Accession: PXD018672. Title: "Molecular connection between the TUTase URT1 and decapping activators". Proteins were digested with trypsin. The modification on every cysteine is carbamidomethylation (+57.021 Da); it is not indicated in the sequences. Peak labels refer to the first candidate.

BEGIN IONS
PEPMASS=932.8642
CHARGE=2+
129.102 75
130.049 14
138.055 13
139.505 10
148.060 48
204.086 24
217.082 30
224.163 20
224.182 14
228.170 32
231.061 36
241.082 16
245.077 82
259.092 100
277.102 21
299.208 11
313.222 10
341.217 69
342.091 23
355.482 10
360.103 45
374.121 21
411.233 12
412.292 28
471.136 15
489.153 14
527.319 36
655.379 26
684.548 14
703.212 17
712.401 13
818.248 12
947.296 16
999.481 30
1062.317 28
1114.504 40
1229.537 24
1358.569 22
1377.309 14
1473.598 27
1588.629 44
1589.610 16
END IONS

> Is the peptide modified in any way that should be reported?
Yes, namely deamidation on N5.

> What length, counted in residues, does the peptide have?
18 residues long.

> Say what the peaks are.
y2-H2O at 259.092, DE internal at 245.077, y1 at 148.060, DDE internal at 360.103, b16 at 1588.629, b12 at 1114.504, b5 at 527.319, DD internal at 231.061, b2 at 228.170, b11 at 999.481, DE-CO internal at 217.082, b4 at 412.292, b15 at 1473.598, b7 at 655.379, b13 at 1229.537, DDE-H2O internal at 342.091, b14 at 1358.569, y3-H2O at 374.121, y2 at 277.102, y1-H2O at 130.049, y4-H2O at 489.153, b8 at 712.401, b3 at 299.208, KAL internal at 313.222

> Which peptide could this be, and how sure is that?
VKALN[Deamidated]GAGGDDDDEDDEE
How sure: firm, 99%

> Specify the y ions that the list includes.
y1 and y2.